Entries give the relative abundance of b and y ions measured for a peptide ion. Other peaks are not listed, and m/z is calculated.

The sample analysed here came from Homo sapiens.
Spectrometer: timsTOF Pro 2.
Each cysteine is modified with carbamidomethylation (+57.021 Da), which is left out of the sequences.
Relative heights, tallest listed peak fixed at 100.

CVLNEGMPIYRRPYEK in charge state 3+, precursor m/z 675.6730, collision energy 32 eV
<peaks>
260.106; 29 <b2>
276.155; 51 <y2>
373.190; 67 <b3>
487.233; 19 <b4>
616.276; 37 <b5>
667.323; 47 <b11++>
673.297; 7 <b6>
676.861; 21 <y10++>
692.373; 22 <y5>
705.372; 31 <y11++>
769.893; 51 <y12++>
826.914; 100 <y13++>
875.432; 21 <b14++>
883.456; 68 <y14++>
932.991; 55 <y15++>
</peaks>

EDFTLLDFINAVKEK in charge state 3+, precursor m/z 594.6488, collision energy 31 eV
<peaks>
245.077; 23 <b2>
276.155; 51 <y2>
404.250; 35 <y3>
474.779; 45 <y8++>
532.293; 54 <y9++>
574.356; 27 <y5>
588.835; 84 <y10++>
606.277; 20 <b5>
645.377; 48 <y11++>
688.399; 23 <y6>
695.901; 100 <y12++>
719.361; 36 <b6>
769.435; 49 <y13++>
801.483; 25 <y7>
834.388; 32 <b7>
948.551; 15 <y8>
1063.578; 24 <y9>
1176.662; 44 <y10>
</peaks>

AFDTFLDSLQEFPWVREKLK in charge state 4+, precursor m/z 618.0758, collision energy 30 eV
<peaks>
334.140; 75 <b3>
435.187; 68 <b4>
582.256; 70 <b5>
601.856; 87 <y9++>
666.377; 100 <y10++>
673.436; 57 <y5>
695.340; 40 <b6>
730.406; 7 <y11++>
810.367; 7 <b7>
830.464; 60 <y13++>
887.978; 8 <y14++>
944.520; 85 <y15++>
1010.483; 26 <b9>
1018.054; 61 <y16++>
</peaks>

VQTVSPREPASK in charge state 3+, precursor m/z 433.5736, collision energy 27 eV
<peaks>
305.182; 53 <y3>
392.719; 62 <y7++>
402.235; 19 <y4>
436.235; 100 <y8++>
485.769; 68 <y9++>
536.293; 62 <y10++>
600.323; 49 <y11++>
687.378; 60 <y6>
784.431; 35 <y7>
871.463; 40 <y8>
897.479; 39 <b8>
970.532; 37 <y9>
1071.579; 10 <y10>
</peaks>

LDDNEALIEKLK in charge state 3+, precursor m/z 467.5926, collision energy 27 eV
<peaks>
388.292; 24 <y3>
517.334; 100 <y4>
586.830; 62 <y10++>
587.231; 24 <b5>
630.419; 41 <y5>
644.343; 54 <y11++>
658.268; 41 <b6>
743.503; 67 <y6>
814.540; 41 <y7>
943.582; 25 <y8>
</peaks>

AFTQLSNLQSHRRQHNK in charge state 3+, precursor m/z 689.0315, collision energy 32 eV
<peaks>
320.160; 46 <b3>
561.303; 24 <b5>
648.335; 24 <b6>
709.380; 33 <y11++>
752.896; 43 <y12++>
809.438; 34 <y13++>
873.467; 29 <y14++>
875.462; 10 <b8>
902.969; 31 <b15++>
923.991; 100 <y15++>
</peaks>

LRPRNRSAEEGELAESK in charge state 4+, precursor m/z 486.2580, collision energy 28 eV
<peaks>
234.145; 40 <y2>
319.198; 33 <b5++>
363.187; 31 <y3>
434.225; 26 <y4>
440.765; 37 <b7++>
547.309; 29 <y5>
605.326; 32 <b10++>
633.837; 48 <b11++>
676.351; 32 <y6>
698.358; 52 <b12++>
733.373; 32 <y7>
754.900; 100 <b13++>
790.419; 49 <b14++>
854.940; 44 <b15++>
</peaks>